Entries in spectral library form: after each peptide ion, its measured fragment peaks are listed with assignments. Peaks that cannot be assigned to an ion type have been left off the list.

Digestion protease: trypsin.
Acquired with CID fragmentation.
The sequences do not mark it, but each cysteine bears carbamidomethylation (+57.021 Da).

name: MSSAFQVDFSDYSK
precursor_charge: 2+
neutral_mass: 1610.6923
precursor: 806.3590
mz: [60.043, 104.050, 129.102, 136.076, 219.082, 234.143, 359.137, 599.265, 734.303, 751.334, 797.359, 861.359, 960.422, 1235.557, 1306.585]
intensity: [67, 49, 78, 54, 66, 22, 42, 100, 30, 36, 47, 30, 94, 33, 25]
ann: ["S immonium", "M immonium", "y1-H2O+", "Y immonium", "b2+", "y2+", "b4-H2O+", "y5+", "b7-NH3+", "b7+", "parent-H2O++", "y7+", "y8+", "y10+", "y11+"]
Probability: 0.90

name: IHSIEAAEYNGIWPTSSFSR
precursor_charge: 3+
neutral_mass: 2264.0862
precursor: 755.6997
mz: [70.065, 86.096, 110.070, 136.076, 159.091, 171.110, 201.122, 251.150, 262.148, 278.113, 285.154, 300.171, 391.195, 426.215, 426.716, 433.257, 467.225, 475.718, 484.231, 496.249, 507.743, 564.766, 583.275, 593.282, 593.779, 649.816, 684.331, 722.381, 742.857, 750.028, 781.380, 851.422, 949.441, 967.457, 1014.477, 1080.543, 1137.560, 1185.543, 1281.597, 1298.629]
intensity: [9, 57, 2, 22, 53, 3, 3, 7, 3, 6, 4, 2, 40, 2, 3, 4, 3, 7, 34, 4, 2, 3, 8, 14, 15, 2, 4, 6, 8, 4, 100, 15, 3, 34, 6, 4, 3, 7, 5, 8]
ann: ["P immonium", "L/I immonium", "H immonium", "Y immonium", "W immonium", "int(GI)", "int(SI)", "b2+", "y2+", "int(YN)", "int(NGI)", "int(IW)", "y7++", "b8++", "b8++ M+1", "b4-H2O+", "int(HSIE)", "y8-NH3++", "y8++", "y4+", "b9++", "b10++", "y5+", "b11++", "b11++ M+1", "b12++", "y6+", "b7+", "b13++", "parent-NH3+++", "y7+", "b8+", "y8-H2O+", "y8+", "b9+", "y9+", "y10+", "b11+", "b12-NH3+", "b12+"]
Probability: 0.99